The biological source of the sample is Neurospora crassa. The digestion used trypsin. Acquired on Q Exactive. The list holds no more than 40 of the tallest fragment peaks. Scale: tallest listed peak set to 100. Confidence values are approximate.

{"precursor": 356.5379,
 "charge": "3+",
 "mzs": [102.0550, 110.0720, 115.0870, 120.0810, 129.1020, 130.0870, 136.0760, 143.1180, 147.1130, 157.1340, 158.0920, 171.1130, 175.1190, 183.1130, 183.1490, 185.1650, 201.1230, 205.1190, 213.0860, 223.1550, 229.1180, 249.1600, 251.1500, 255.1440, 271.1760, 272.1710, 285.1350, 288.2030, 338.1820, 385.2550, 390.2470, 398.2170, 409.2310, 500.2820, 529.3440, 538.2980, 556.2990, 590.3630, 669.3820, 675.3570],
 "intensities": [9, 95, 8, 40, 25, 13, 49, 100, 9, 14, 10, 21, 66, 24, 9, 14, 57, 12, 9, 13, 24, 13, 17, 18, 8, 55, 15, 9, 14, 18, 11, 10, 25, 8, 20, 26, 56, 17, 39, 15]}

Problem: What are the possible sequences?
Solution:
  AVEVIFHPR	0.99

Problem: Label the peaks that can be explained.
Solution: 143.1180 a2 | 110.0720 imm. H | 175.1190 y1 | 201.1230 internal VE-CO | 556.2990 y4 | 272.1710 y2 | 120.0810 imm. F | 669.3820 y5 | 409.2310 y3 | 229.1180 internal VE | 171.1130 b2 | 255.1440 y2-NH3 | 285.1350 internal FH | 205.1190 y3²⁺ | 398.2170 internal IFH | 158.0920 y1-NH3 | 102.0550 imm. E

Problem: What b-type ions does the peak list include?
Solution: b2.

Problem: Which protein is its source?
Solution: WD domain-containing protein (NCU03051, Q7SCL0), residues 282 to 290.